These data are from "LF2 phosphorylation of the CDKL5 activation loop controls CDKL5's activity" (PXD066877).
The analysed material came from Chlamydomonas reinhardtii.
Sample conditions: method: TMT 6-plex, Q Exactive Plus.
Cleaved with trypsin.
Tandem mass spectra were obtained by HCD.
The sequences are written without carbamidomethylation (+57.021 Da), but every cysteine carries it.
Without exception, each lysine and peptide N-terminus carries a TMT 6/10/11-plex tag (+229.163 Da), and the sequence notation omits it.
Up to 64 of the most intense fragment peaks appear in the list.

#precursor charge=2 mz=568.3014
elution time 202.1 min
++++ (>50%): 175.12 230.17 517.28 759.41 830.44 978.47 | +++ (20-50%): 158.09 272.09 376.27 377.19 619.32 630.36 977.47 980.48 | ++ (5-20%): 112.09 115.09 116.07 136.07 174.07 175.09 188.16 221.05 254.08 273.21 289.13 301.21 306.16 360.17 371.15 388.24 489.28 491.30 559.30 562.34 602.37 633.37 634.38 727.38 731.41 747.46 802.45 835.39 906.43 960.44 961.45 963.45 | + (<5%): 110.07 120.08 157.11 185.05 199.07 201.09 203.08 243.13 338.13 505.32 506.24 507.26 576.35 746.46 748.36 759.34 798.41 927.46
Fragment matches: 175.12 [y1]; 306.16 [y2]; 377.19 [y3]; 506.24 [y4]; 619.32 [y5]; 748.36 [y6]; 835.39 [y7]; 301.21 [b1]; 388.24 [b2]; 517.28 [b3]; 630.36 [b4]; 759.41 [b5]; 830.44 [b6]; 157.11 [y1-H2O]; 158.09 [y1-NH3]; 289.13 [y2-NH3]; 360.17 [y3-NH3]; 273.21 [a1]; 489.28 [a3]; 602.37 [a4]; 731.41 [a5]; 802.45 [a6]; 559.30 [prec-H2O++]; 175.09 [AM-CO internal]; 201.09 [EA internal]; 203.08 [AM internal]; 243.13 [EL internal]; 112.09 [imm(R-NH3)]; 230.17 [whole tag]
Candidate sequences:
#1 ASELEAMR	near certain, 99%
PTMs: only the fixed ones; Chemical formula: C44[13C]4H83N12[15N]O16S; Backbone bonds with an ion: 7 of 7; Order not fixed by the main ion series: none